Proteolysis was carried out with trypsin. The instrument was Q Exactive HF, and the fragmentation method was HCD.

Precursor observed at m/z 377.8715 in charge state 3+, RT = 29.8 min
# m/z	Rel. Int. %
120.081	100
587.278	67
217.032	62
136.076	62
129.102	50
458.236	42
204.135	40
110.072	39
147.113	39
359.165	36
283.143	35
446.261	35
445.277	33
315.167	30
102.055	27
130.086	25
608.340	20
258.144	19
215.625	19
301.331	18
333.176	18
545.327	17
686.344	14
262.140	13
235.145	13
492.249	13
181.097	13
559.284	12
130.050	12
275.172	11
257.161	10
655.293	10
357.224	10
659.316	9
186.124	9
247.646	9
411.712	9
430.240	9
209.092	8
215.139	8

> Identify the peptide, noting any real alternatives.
{"SRDVEVLEGK": 0.99}

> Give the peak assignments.
ion	m/z
immonium E	102.055
y1-H2O	129.102
y1-NH3	130.086
y1	147.113
y2-H2O	186.124
y2	204.135
y3-H2O	315.167
y3	333.176
b3	359.165
a4	430.240
y4	446.261
b4	458.236
y5	545.327
a5	559.284
b5	587.278
b6	686.344